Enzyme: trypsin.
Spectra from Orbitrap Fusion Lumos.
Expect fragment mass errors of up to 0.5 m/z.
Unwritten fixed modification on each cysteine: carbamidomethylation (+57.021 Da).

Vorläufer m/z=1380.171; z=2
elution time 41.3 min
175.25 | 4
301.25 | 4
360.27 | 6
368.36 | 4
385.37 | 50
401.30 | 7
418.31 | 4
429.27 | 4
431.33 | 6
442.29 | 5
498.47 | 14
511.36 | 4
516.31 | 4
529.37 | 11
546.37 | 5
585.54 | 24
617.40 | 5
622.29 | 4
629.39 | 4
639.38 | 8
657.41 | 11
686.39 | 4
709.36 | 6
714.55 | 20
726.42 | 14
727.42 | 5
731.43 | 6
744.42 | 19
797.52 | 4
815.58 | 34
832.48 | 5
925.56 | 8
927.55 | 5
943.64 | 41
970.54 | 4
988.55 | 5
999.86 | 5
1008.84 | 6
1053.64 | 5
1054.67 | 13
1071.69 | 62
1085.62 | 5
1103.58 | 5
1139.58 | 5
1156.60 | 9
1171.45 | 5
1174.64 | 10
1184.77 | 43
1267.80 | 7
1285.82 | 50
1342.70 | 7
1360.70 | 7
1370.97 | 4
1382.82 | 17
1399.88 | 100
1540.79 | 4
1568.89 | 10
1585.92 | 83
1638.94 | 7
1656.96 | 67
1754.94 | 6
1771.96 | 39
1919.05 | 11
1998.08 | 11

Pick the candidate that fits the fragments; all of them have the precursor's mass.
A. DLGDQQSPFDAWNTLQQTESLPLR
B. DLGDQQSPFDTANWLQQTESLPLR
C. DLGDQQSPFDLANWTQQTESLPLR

A = DLGDQQSPFDAWNTLQQTESLPLR. Matched fragment ions of the b and y series: 24 for A, 20 for B and 18 for C.

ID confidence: 99%
Annotated peaks: {"175.25": "y1", "368.36": "y3-NH3", "385.37": "y3", "401.30": "b4", "498.47": "y4", "511.36": "b5-H2O", "529.37": "b5", "585.54": "y5", "629.39": "a6", "639.38": "b6-H2O", "657.41": "b6", "714.55": "y6", "726.42": "b7-H2O", "744.42": "b7", "797.52": "y7-H2O", "815.58": "y7", "925.56": "y8-H2O", "943.64": "y8", "970.54": "b9-H2O", "988.55": "b9", "1008.84": "y17 2+", "1053.64": "y9-H2O", "1054.67": "y9-NH3", "1071.69": "y9", "1085.62": "b10-H2O", "1103.58": "b10", "1156.60": "b11-H2O", "1174.64": "b11", "1184.77": "y10", "1267.80": "y11-H2O", "1285.82": "y11", "1342.70": "b12-H2O", "1360.70": "b12", "1382.82": "y12-NH3", "1399.88": "y12", "1568.89": "y13-NH3", "1585.92": "y13", "1638.94": "y14-H2O", "1656.96": "y14", "1754.94": "y15-NH3", "1771.96": "y15", "1919.05": "y16", "1998.08": "y17-H2O"}